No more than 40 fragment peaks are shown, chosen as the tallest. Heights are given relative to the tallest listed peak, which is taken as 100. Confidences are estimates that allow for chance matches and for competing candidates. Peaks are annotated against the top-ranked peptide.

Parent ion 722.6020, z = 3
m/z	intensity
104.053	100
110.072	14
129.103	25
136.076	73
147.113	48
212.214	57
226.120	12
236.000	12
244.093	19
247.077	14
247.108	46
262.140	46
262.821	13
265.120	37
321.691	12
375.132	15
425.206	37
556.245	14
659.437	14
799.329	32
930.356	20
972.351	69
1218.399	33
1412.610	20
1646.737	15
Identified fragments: 147.113 -> y1 +K, 262.140 -> y2 +D, 425.206 -> y3 +Y, 556.245 -> y4 +M, 799.329 -> y6 +NE, 129.103 -> y1-H2O, 972.351 -> b8-H2O, 265.120 -> a2, 244.093 -> internal NE, 247.077 -> internal MD, 375.132 -> internal MNE, 104.053 -> immonium M, 110.072 -> immonium H, 136.076 -> immonium Y
First choice: EYGQHMDEMDMNEMYDK - fairly high, 90%
Formula: C88H128N22O34S4; Calculated mass: 2164.7846 Da; Precursor mass error: -0.2 ppm; Explained intensity: 68%; Bonds covered: 5 of 16; Protein match: Ribonucleoside-diphosphate reductase subunit alpha (nrdE, P50620); Protein's organism: Bacillus subtilis; Neutral mass: 2164.784 Da; Order not fixed by the main ion series: E1-M11, N12-E13

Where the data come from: Taxon: Bacillus subtilis subsp. subtilis str. 168. Digested with trypsin. Spectra from Q Exactive.